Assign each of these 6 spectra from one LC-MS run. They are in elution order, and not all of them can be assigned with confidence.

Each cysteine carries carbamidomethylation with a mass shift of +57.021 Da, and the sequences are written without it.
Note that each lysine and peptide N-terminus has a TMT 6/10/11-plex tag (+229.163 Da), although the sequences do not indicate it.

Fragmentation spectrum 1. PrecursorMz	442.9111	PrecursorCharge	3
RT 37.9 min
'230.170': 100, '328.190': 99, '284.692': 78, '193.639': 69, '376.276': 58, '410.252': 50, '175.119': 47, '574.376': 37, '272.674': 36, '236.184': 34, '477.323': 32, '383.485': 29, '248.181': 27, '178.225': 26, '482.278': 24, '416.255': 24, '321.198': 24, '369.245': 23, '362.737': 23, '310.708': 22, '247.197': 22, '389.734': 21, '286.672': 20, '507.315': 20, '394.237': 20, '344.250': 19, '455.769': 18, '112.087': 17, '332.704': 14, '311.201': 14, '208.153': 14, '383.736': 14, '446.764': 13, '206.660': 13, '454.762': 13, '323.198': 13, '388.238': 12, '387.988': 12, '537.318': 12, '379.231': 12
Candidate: RGET[Phospho]PTK - very strong, 98%
Mods: phosphorylation on T4
Precursor mass error: +0.3 ppm
From protein: Proliferation marker protein Ki-67 (Mki67, E9PVX6)
Protein positions: 489-495
Species: Mus musculus
Neutral mass: 1325.711 Da
Ion assignments:
'230.170': 100 "tag ion", '328.190': 99 "b4-H3PO4^2+", '284.692': 78 "unknown", '193.639': 69 "b1^2+", '376.276': 58 "y1", '410.252': 50 "prec-H3PO4^3+", '175.119': 47 "unknown", '574.376': 37 "y3", '272.674': 36 "unknown", '236.184': 34 "unknown", '477.323': 32 "y2", '383.485': 29 "unknown", '248.181': 27 "unknown", '178.225': 26 "unknown", '482.278': 24 "unknown", '416.255': 24 "unknown", '321.198': 24 "unknown", '369.245': 23 "unknown", '362.737': 23 "unknown", '310.708': 22 "unknown", '247.197': 22 "unknown", '389.734': 21 "unknown", '286.672': 20 "b3^2+", '507.315': 20 "unknown", '394.237': 20 "unknown", '344.250': 19 "unknown", '455.769': 18 "unknown", '112.087': 17 "R-NH3 immonium", '332.704': 14 "unknown", '311.201': 14 "unknown", '208.153': 14 "unknown", '383.736': 14 "unknown", '446.764': 13 "unknown", '206.660': 13 "unknown", '454.762': 13 "unknown", '323.198': 13 "unknown", '388.238': 12 "unknown", '387.988': 12 "unknown", '537.318': 12 "unknown", '379.231': 12 "unknown"

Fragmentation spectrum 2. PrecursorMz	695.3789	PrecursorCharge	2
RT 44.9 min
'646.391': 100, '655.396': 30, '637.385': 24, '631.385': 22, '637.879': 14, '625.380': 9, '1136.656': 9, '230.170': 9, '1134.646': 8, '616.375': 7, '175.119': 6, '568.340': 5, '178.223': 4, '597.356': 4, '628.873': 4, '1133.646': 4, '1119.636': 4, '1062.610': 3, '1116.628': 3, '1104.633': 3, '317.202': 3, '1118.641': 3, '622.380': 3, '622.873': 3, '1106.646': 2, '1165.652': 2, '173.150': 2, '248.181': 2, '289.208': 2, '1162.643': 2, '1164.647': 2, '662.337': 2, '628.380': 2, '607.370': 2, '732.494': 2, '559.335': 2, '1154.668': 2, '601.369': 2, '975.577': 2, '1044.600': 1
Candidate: SSSS[Phospho]KLSR - very weak, 30%; or SS[Phospho]SSKLSR - very weak, 30%; or SSS[Phospho]SKLSR - very weak, 20%
These differ only in where the modification sits.
Neutral mass: 1388.743 Da
Ion assignments (first sequence):
'646.391': 100 "prec-H3PO4^2+", '655.396': 30 "unknown", '637.385': 24 "unknown", '631.385': 22 "unknown", '637.879': 14 "unknown", '625.380': 9 "unknown", '1136.656': 9 "unknown", '230.170': 9 "tag ion", '1134.646': 8 "unknown", '616.375': 7 "unknown", '175.119': 6 "y1", '568.340': 5 "unknown", '178.223': 4 "unknown", '597.356': 4 "unknown", '628.873': 4 "unknown", '1133.646': 4 "unknown", '1119.636': 4 "unknown", '1062.610': 3 "unknown", '1116.628': 3 "unknown", '1104.633': 3 "unknown", '317.202': 3 "b1", '1118.641': 3 "unknown", '622.380': 3 "unknown", '622.873': 3 "unknown", '1106.646': 2 "unknown", '1165.652': 2 "unknown", '173.150': 2 "unknown", '248.181': 2 "unknown", '289.208': 2 "a1", '1162.643': 2 "unknown", '1164.647': 2 "unknown", '662.337': 2 "unknown", '628.380': 2 "unknown", '607.370': 2 "unknown", '732.494': 2 "y4", '559.335': 2 "b7-H3PO4^2+", '1154.668': 2 "unknown", '601.369': 2 "unknown", '975.577': 2 "y7-H3PO4", '1044.600': 1 "unknown"

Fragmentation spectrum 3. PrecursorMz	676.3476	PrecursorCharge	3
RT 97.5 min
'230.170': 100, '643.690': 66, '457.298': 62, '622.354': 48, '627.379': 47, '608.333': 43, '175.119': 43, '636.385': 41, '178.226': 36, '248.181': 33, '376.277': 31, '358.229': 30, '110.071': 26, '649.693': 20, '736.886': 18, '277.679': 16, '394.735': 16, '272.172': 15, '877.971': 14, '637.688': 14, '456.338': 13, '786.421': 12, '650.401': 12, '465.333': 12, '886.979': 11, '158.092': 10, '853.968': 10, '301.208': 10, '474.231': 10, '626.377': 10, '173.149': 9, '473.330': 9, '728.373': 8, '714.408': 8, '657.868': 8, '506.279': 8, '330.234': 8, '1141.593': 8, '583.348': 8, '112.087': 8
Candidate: QVPPHIELSRS[Phospho]PSDR - moderate, 65%; or QVPPHIELS[Phospho]RSPSDR - very weak, 20%
These differ only in where the modification sits.
From protein: PALM2-AKAP2 fusion protein (Pakap, O54931)
Protein positions: 306-320
Species: Mus musculus
Neutral mass: 2026.021 Da
Ion assignments (first sequence):
'230.170': 100 "tag ion", '643.690': 66 "prec-H3PO4^3+", '457.298': 62 "b2", '622.354': 48 "unknown", '627.379': 47 "unknown", '608.333': 43 "unknown", '175.119': 43 "y1", '636.385': 41 "unknown", '178.226': 36 "unknown", '248.181': 33 "unknown", '376.277': 31 "unknown", '358.229': 30 "b1", '110.071': 26 "H immonium", '649.693': 20 "unknown", '736.886': 18 "y13-H3PO4^2+", '277.679': 16 "unknown", '394.735': 16 "b5^2+", '272.172': 15 "unknown", '877.971': 14 "b14-H3PO4^2+", '637.688': 14 "unknown", '456.338': 13 "unknown", '786.421': 12 "y14-H3PO4^2+", '650.401': 12 "unknown", '465.333': 12 "unknown", '886.979': 11 "unknown", '158.092': 10 "y1-NH3", '853.968': 10 "unknown", '301.208': 10 "unknown", '474.231': 10 "y4", '626.377': 10 "unknown", '173.149': 9 "unknown", '473.330': 9 "unknown", '728.373': 8 "unknown", '714.408': 8 "unknown", '657.868': 8 "unknown", '506.279': 8 "unknown", '330.234': 8 "a1", '1141.593': 8 "y10-H3PO4", '583.348': 8 "unknown", '112.087': 8 "R-NH3 immonium"

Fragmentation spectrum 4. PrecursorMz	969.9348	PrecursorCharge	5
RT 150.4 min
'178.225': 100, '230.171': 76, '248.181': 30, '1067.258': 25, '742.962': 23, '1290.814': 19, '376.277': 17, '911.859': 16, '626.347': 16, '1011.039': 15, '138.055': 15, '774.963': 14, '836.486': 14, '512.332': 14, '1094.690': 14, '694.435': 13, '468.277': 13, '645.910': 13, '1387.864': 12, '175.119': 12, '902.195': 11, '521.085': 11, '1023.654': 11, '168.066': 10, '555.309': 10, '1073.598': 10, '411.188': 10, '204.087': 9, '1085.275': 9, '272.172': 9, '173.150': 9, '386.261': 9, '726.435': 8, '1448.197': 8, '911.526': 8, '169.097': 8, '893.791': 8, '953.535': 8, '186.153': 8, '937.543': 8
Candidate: THSAPLPNISKADDDIIQKPAETS[Phospho]PPPVAPKPM[Oxidation]TLR - moderate, 80%; or THSAPLPNISKADDDIIQKPAET[Phospho]SPPPVAPKPM[Oxidation]TLR - very weak, 10%
These differ only in where the modification sits.
From protein: Cordon-bleu protein-like 1 (Cobll1, Q3UMF0)
Protein positions: 1005-1040
Species: Mus musculus
Neutral mass: 4844.638 Da
Ion assignments (first sequence):
'178.225': 100 "unknown", '230.171': 76 "tag ion", '248.181': 30 "unknown", '1067.258': 25 "unknown", '742.962': 23 "y12-CH4SO^2+", '1290.814': 19 "y10-CH4SO", '376.277': 17 "unknown", '911.859': 16 "b19^3+ iso1", '626.347': 16 "b4", '1011.039': 15 "b15^2+", '138.055': 15 "unknown", '774.963': 14 "y12^2+", '836.486': 14 "b6", '512.332': 14 "unknown", '1094.690': 14 "y8-CH4SO", '694.435': 13 "y11-CH4SO^2+", '468.277': 13 "b2", '645.910': 13 "unknown", '1387.864': 12 "y11-CH4SO", '175.119': 12 "y1", '902.195': 11 "unknown", '521.085': 11 "unknown", '1023.654': 11 "y7-CH4SO", '168.066': 10 "unknown", '555.309': 10 "b3", '1073.598': 10 "unknown", '411.188': 10 "unknown", '204.087': 9 "unknown", '1085.275': 9 "unknown", '272.172': 9 "unknown", '173.150': 9 "unknown", '386.261': 9 "unknown", '726.435': 8 "y11^2+", '1448.197': 8 "unknown", '911.526': 8 "b19^3+", '169.097': 8 "unknown", '893.791': 8 "unknown", '953.535': 8 "b14^2+", '186.153': 8 "unknown", '937.543': 8 "unknown"

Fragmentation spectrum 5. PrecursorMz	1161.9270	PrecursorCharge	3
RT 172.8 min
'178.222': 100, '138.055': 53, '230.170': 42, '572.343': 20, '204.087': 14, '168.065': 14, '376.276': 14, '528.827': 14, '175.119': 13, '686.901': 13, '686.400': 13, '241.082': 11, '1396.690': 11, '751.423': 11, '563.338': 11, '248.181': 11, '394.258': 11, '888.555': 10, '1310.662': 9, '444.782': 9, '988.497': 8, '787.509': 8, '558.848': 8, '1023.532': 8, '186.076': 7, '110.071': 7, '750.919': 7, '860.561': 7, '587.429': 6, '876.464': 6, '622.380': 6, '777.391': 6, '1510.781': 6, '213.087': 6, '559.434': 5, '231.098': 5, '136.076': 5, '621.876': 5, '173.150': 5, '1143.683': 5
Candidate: KAETPASVEETEEDLSGTQFVCETVIR - very strong, 99%
Mods: only the fixed ones
Precursor mass error: +2.8 ppm
From protein: Next to BRCA1 gene 1 protein (Nbr1, P97432)
Protein positions: 630-656
Species: Mus musculus
Neutral mass: 3482.759 Da
Ion assignments:
'178.222': 100 "unknown", '138.055': 53 "unknown", '230.170': 42 "tag ion", '572.343': 20 "b7^2+", '204.087': 14 "unknown", '168.065': 14 "unknown", '376.276': 14 "unknown", '528.827': 14 "b6^2+", '175.119': 13 "y1", '686.901': 13 "b9^2+ iso1", '686.400': 13 "b9^2+", '241.082': 11 "unknown", '1396.690': 11 "y12", '751.423': 11 "b10^2+ iso1", '563.338': 11 "b7-H2O^2+", '248.181': 11 "unknown", '394.258': 11 "b3^2+", '888.555': 10 "b4", '1310.662': 9 "unknown", '444.782': 9 "b4^2+", '988.497': 8 "unknown", '787.509': 8 "b3", '558.848': 8 "unknown", '1023.532': 8 "y8", '186.076': 7 "unknown", '110.071': 7 "unknown", '750.919': 7 "b10^2+", '860.561': 7 "a4", '587.429': 6 "b1", '876.464': 6 "y7", '622.380': 6 "b8^2+ iso1", '777.391': 6 "y6", '1510.781': 6 "unknown", '213.087': 6 "unknown", '559.434': 5 "a1", '231.098': 5 "unknown", '136.076': 5 "unknown", '621.876': 5 "b8^2+", '173.150': 5 "unknown", '1143.683': 5 "b7"

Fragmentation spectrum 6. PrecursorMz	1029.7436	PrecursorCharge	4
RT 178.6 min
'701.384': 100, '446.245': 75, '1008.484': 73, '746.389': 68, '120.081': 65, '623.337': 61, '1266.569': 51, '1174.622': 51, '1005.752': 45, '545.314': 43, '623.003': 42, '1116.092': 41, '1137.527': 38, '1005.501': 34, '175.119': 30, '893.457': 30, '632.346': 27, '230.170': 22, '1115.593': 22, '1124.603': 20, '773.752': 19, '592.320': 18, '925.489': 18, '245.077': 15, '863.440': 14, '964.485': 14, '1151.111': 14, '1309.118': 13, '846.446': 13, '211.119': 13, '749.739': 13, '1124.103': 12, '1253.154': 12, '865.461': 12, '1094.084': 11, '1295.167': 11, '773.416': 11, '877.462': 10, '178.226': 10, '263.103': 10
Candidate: TDVSNFDEEFTGEAPTLS[Phospho]PPRDARPLTAAEQAAFR - moderate, 75%; or TDVSNFDEEFTGEAPT[Phospho]LSPPRDARPLTAAEQAAFR - very weak, 15%
These differ only in where the modification sits.
From protein: Serine/threonine-protein kinase N1 (Pkn1, P70268)
Protein positions: 903-937
Species: Mus musculus
Neutral mass: 4114.945 Da
Ion assignments (first sequence):
'701.384': 100 "y13^2+", '446.245': 75 "b2", '1008.484': 73 "b7", '746.389': 68 "b5", '120.081': 65 "F immonium", '623.337': 61 "y17^3+ iso1", '1266.569': 51 "b9", '1174.622': 51 "y11", '1005.752': 45 "unknown", '545.314': 43 "b3", '623.003': 42 "y17^3+", '1116.092': 41 "unknown", '1137.527': 38 "b8", '1005.501': 34 "unknown", '175.119': 30 "y1", '893.457': 30 "b6", '632.346': 27 "b4", '230.170': 22 "tag ion", '1115.593': 22 "unknown", '1124.603': 20 "y21-H3PO4^2+ iso1", '773.752': 19 "unknown", '592.320': 18 "y5", '925.489': 18 "y17-NH3^2+", '245.077': 15 "int(DE)", '863.440': 14 "y8", '964.485': 14 "y9", '1151.111': 14 "unknown", '1309.118': 13 "b22-H3PO4^2+", '846.446': 13 "unknown", '211.119': 13 "unknown", '749.739': 13 "unknown", '1124.103': 12 "y21-H3PO4^2+", '1253.154': 12 "unknown", '865.461': 12 "a6", '1094.084': 11 "unknown", '1295.167': 11 "unknown", '773.416': 11 "unknown", '877.462': 10 "unknown", '178.226': 10 "unknown", '263.103': 10 "int(FD)"

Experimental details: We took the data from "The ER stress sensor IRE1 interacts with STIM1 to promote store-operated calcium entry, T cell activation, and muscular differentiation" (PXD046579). Source species: Mus musculus. Lysis, trypsin digestion, TMT labelling, pooling, Fe-NTA phosphopeptide enrichment; nanoLC C18 180 min gradient on Orbitrap Fusion Lumos, DDA with HCD MS2 in Orbitrap. Recorded for this sample: strain: mouse embryonic fibroblasts; material: cells; medium: 25 mM glucose medium; extract: Fe-NTA phosphopeptide enrichment; mixed genotypes: IRE1 knockout and IRE1 knockout with IRE1-HA re-expression. The digesting enzyme was trypsin. The mass spectrometer used was Orbitrap Fusion Lumos, with HCD as the fragmentation method.